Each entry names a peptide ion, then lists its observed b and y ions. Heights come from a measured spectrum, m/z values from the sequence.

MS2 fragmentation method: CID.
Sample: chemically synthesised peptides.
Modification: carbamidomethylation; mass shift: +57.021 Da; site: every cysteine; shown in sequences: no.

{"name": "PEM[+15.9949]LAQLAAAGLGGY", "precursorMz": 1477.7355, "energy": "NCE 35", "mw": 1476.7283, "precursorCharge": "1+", "ms2": {"466.230": [3, "y5"], "487.222": [7, "b4"], "537.267": [1, "y6"], "558.259": [15, "b5"], "608.304": [3, "y7"], "679.341": [3, "y8"], "686.318": [22, "b6"], "792.425": [6, "y9"], "799.402": [31, "b7"], "870.439": [42, "b8"], "920.484": [9, "y10"], "941.476": [58, "b9"], "991.521": [4, "y11"], "1012.513": [92, "b10"], "1069.535": [57, "b11"], "1104.605": [2, "y12"], "1182.619": [100, "b12"], "1239.640": [48, "b13"], "1251.640": [4, "y13"], "1296.662": [54, "b14"], "1380.683": [1, "y14"]}}

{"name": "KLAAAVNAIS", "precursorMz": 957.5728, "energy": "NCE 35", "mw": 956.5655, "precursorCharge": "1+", "ms2": {"290.171": [1, "y3"], "313.223": [2, "b3"], "384.261": [2, "b4"], "404.214": [1, "y4"], "455.298": [5, "b5"], "503.282": [1, "y5"], "554.366": [16, "b6"], "574.320": [1, "y6"], "645.357": [1, "y7"], "668.409": [6, "b7"], "716.394": [1, "y8"], "739.446": [25, "b8"], "829.478": [1, "y9"], "852.530": [100, "b9"]}}

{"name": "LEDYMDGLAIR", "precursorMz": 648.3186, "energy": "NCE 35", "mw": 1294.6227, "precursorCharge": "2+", "ms2": {"175.119": [1, "y1"], "243.134": [25, "b2"], "288.203": [13, "y2"], "358.161": [24, "b3"], "359.240": [44, "y3"], "388.210": [1, "y7++"], "472.324": [6, "y4"], "521.224": [16, "b4"], "527.255": [2, "y9++"], "529.346": [69, "y5"], "591.777": [4, "y10++"], "644.373": [5, "y6"], "652.265": [1, "b5"], "767.292": [18, "b6"], "775.413": [57, "y7"], "824.313": [4, "b7"], "937.397": [21, "b8"], "938.476": [39, "y8"], "1008.434": [13, "b9"], "1053.503": [100, "y9"], "1121.518": [12, "b10"], "1182.546": [4, "y10"]}}

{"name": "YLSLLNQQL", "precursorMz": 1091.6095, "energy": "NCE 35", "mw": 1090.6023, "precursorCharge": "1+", "ms2": {"364.187": [2, "b3"], "388.219": [6, "y3"], "477.271": [5, "b4"], "502.262": [31, "y4"], "590.355": [12, "b5"], "615.346": [25, "y5"], "704.398": [19, "b6"], "728.430": [20, "y6"], "815.462": [100, "y7"], "832.456": [54, "b7"], "928.546": [1, "y8"], "960.515": [83, "b8"]}}